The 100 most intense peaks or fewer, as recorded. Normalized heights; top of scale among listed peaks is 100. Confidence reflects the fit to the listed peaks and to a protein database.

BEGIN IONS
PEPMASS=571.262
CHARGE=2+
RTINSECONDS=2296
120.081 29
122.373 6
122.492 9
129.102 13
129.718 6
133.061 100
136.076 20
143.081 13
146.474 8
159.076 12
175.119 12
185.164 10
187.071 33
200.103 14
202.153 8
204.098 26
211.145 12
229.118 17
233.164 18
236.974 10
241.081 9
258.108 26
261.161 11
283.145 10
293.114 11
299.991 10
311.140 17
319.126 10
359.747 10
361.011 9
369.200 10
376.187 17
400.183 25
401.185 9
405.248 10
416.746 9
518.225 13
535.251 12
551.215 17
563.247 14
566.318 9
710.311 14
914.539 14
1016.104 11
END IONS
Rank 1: AAQEYFIDAN
Posterior probability: 0.99
Elemental formula: C51H72N12O18; Theoretical neutral mass: 1140.5088 Da; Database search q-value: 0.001
Fragment ions: [(120.081, "imm(F)"), (133.061, "y1"), (136.076, "imm(Y)"), (143.081, "b2"), (187.071, "y2-NH3"), (200.103, "int. AQ"), (204.098, "y2"), (229.118, "int. ID"), (233.164, "int. FI-CO"), (258.108, "int. QE"), (261.161, "int. FI"), (283.145, "int. YF-CO"), (293.114, "int. EY"), (311.140, "int. YF"), (319.126, "y3"), (376.187, "int. FID"), (400.183, "b4"), (401.185, "b4+i"), (535.251, "a5"), (563.247, "b5"), (710.311, "b6")]

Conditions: Peptides were produced with trypsin as the protease. Instrument: Orbitrap Fusion.